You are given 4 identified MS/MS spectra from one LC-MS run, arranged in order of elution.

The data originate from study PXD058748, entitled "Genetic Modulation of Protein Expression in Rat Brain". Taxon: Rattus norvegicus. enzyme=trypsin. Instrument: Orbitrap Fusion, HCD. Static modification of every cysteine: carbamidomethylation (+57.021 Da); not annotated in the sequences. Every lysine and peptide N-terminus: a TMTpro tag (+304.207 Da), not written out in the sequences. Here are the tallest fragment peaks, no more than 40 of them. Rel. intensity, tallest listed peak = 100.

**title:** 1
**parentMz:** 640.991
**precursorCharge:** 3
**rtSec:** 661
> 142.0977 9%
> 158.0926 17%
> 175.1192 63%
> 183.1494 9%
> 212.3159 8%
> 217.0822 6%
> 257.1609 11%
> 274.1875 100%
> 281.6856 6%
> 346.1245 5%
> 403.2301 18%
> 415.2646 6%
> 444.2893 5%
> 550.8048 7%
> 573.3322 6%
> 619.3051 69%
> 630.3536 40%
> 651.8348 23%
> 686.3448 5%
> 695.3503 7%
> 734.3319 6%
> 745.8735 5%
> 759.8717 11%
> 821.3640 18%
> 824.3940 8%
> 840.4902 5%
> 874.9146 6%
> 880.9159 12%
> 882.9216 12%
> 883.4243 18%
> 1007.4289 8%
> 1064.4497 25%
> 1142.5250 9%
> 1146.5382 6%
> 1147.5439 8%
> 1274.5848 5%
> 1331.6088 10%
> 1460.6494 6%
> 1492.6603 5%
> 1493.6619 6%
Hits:
#1 REGPIGGESDSEEVR 99%
Modified residues: only the fixed ones; Elemental formula: C72[13C]7H130N22[15N]2O31; Bond coverage: 12 of 14; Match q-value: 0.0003; Source protein: MTCL family member 3 (Mtcl3, A0ABK0L8H3)
Ions assigned:
m/z 175.1192: y1
m/z 274.1875: y2
m/z 403.2301: y3
m/z 619.3051: y5
m/z 734.3319: y6
m/z 821.3640: y7
m/z 1007.4289: y9
m/z 1064.4497: y10
m/z 1274.5848: y12
m/z 1331.6088: y13
m/z 1460.6494: y14
m/z 550.8048: b8^2
m/z 651.8348: b10^2
m/z 695.3503: b11^2
m/z 759.8717: b12^2
m/z 824.3940: b13^2
m/z 158.0926: y1-17
m/z 257.1609: y2-17
m/z 573.3322: b2-17
m/z 630.3536: b3-17
m/z 840.4902: b5-17
m/z 686.3448: b11-18^2
m/z 217.0822: internal-ES
m/z 346.1245: internal-SEE

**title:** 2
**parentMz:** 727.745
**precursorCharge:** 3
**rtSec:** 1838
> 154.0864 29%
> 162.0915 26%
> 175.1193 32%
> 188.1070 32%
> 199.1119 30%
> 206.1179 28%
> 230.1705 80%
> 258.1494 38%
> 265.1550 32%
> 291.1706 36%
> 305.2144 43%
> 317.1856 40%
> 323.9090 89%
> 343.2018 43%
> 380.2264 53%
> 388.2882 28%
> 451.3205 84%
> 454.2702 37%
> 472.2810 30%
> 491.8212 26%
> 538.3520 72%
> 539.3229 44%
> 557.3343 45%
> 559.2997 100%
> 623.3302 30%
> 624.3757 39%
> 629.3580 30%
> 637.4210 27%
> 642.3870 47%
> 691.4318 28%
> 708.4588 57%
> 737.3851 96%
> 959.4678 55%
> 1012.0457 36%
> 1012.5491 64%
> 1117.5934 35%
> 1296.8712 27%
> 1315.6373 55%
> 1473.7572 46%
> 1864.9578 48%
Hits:
#1 GERLNQDQLDAVSK 90%
Modified residues: only the fixed ones; Elemental formula: C80[13C]14H159N23[15N]4O31; Bond coverage: 6 of 13; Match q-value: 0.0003
Ions assigned:
m/z 451.3205: y1
m/z 538.3520: y2
m/z 637.4210: y3
m/z 708.4588: y4
m/z 1117.5934: b7
m/z 559.2997: b7^2
m/z 623.3302: b8^2
m/z 1473.7572: b10
m/z 737.3851: b10^2
m/z 691.4318: y4-17
m/z 305.2144: intact tag

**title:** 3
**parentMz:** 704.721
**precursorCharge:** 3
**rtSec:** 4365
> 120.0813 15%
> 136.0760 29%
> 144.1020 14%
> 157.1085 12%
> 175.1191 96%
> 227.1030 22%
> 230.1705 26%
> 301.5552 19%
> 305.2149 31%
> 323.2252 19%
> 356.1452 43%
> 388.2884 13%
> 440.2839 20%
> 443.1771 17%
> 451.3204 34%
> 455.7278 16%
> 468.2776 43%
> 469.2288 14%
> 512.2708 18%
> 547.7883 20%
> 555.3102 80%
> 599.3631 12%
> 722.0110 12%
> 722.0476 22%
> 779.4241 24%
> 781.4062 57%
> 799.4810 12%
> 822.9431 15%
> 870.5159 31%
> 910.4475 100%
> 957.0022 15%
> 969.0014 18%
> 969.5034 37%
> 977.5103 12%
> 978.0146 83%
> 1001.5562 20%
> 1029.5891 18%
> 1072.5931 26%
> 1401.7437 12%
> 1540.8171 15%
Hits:
#1 YSPEEIAMATVTALRR 90%
Modified residues: only the fixed ones; Elemental formula: C86[13C]7H155N23[15N]2O28S; Bond coverage: 5 of 15; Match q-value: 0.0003; Source protein: Fructose-bisphosphate aldolase C (Aldoc, P09117)
Ions assigned:
m/z 175.1191: y1
m/z 779.4241: y14^2
m/z 822.9431: y15^2
m/z 468.2776: b1
m/z 555.3102: b2
m/z 781.4062: b4
m/z 910.4475: b5
m/z 157.1085: y1-18
m/z 599.3631: y5-17
m/z 799.4810: y7-17
m/z 870.5159: y8-17
m/z 1001.5562: y9-17
m/z 1072.5931: y10-17
m/z 1540.8171: y14-17
m/z 440.2839: a1
m/z 227.1030: internal-PE
m/z 356.1452: internal-PEE
m/z 443.1771: internal-SPEE
m/z 469.2288: internal-PEEI
m/z 136.0760: immonium Y
m/z 305.2149: intact tag

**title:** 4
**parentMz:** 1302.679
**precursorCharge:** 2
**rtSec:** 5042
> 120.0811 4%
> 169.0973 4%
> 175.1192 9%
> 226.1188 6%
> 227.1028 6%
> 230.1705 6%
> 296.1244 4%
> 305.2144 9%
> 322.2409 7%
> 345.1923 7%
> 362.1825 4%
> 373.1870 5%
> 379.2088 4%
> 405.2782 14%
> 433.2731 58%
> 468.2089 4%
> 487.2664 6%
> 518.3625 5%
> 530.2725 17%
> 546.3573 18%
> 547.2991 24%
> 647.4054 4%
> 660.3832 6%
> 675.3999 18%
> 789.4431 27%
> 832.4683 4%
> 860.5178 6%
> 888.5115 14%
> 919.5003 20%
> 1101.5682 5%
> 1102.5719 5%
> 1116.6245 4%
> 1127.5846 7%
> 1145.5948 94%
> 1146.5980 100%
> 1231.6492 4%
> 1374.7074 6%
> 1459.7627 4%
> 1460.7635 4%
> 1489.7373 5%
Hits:
#1 QLENVLDDLDPESATLPAGFR 99%
Modified residues: only the fixed ones; Elemental formula: C108[13C]7H183N27[15N]2O39; Bond coverage: 14 of 20; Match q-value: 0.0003; Source protein: Tropomodulin-2 (Tmod2, P70566)
Ions assigned:
m/z 175.1192: y1
m/z 379.2088: y3
m/z 547.2991: y5
m/z 660.3832: y6
m/z 832.4683: y8
m/z 919.5003: y9
m/z 1145.5948: y11
m/z 433.2731: b1
m/z 546.3573: b2
m/z 675.3999: b3
m/z 789.4431: b4
m/z 888.5115: b5
m/z 1116.6245: b7
m/z 1231.6492: b8
m/z 1459.7627: b10
m/z 362.1825: y3-17
m/z 530.2725: y5-17
m/z 1127.5846: y11-18
m/z 405.2782: a1
m/z 518.3625: a2
m/z 647.4054: a3
m/z 860.5178: a5
m/z 169.0973: internal-PA
m/z 226.1188: internal-PAG
m/z 227.1028: internal-PE
m/z 373.1870: internal-PAGF
m/z 120.0811: immonium F
m/z 305.2144: intact tag
m/z 1146.5980: y11 M+1
m/z 1460.7635: b10 M+1